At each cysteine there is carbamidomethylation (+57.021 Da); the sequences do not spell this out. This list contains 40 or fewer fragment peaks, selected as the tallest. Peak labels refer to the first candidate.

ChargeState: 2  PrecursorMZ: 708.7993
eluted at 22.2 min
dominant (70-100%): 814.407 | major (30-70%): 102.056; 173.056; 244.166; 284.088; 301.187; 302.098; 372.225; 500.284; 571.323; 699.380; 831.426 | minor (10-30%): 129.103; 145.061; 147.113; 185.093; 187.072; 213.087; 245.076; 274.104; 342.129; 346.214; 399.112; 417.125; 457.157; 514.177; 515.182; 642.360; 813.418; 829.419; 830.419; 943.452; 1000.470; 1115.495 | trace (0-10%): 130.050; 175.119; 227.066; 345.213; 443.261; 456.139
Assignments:
ion	m/z
y1 +K	147.113
y2 +P	244.166
y3 +G	301.187
y4 +A	372.225
y5 +A	443.261
y6 +G	500.284
y7 +A	571.323
y8 +A	642.360
y9 +G	699.380
y10 +N(deam)	814.407
y11 +E	943.452
y12 +G	1000.470
y13 +D	1115.495
b2 +DG	173.056
b3 +E	302.098
b4 +D	417.125
y1-H2O	129.103
b3-H2O	284.088
b4-H2O	399.112
b5-H2O	456.139
a2	145.061
a3	274.104
internal GE	187.072
internal ED-H2O	227.066
internal ED	245.076
E immonium	102.056
Leading candidate: DGEDGEN(deam)GAAGAAGPK - 99%
Calculated mass: 1415.5801 Da | Bond coverage: 14 of 15 | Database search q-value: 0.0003 | Order not fixed by the main ion series: D1-G2

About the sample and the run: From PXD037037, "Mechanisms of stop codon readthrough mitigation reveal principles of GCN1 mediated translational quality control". Species in the dataset: Caenorhabditis elegans and Homo sapiens. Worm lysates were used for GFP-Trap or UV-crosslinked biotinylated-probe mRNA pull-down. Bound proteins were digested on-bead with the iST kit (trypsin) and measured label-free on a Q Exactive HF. The protease used was trypsin. The fragmentation method was HCD, and the measurements were made on Q Exactive HF.